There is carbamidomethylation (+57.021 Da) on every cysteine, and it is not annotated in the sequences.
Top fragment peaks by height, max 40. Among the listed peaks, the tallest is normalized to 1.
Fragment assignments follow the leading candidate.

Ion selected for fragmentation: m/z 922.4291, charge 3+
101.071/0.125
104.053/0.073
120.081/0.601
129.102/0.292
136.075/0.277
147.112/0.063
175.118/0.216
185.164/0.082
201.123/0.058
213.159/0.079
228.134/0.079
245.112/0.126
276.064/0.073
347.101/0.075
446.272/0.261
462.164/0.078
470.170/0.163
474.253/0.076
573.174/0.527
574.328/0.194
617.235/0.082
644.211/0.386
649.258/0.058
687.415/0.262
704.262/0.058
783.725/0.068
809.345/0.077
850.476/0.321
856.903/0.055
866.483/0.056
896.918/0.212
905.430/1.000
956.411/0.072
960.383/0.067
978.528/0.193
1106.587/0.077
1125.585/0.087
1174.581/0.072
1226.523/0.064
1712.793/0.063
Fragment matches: 175.12: y1; 446.27: y4; 574.33: y5; 687.42: y6; 850.48: y7; 978.53: y8; 1106.59: y9; 1712.79: y14; 856.90: y14^2; 905.43: y15^2; 462.16: b5; 809.35: b8; 956.41: b9; 896.92: y15-NH3^2; 276.06: CD internal; 470.17: PPCD internal; 617.24: PPCDF internal; 101.07: immonium Q; 104.05: immonium M; 120.08: immonium F; 136.08: immonium Y
Top hit: DGTGMLYAFPPCDFSQQYLQSALR
Confidence: highly likely
Precursor error: +1.1 ppm
Cleavages seen: 11 of 23
Protein: Putative RNA-binding protein 15B (RBM15B, Q8NDT2)
Organism: Homo sapiens

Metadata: Source species: Homo sapiens. Cell proteome digests analysed on a Q Exactive Plus, either as one unfractionated run or after strong cation exchange (SCX) peptide fractionation. Sample conditions: method: strong cation exchange fractionation; extract: strong cation exchange peptide fraction; fraction: SCX fraction 3. Enzymatic digestion was performed using trypsin. Dissociation method: HCD.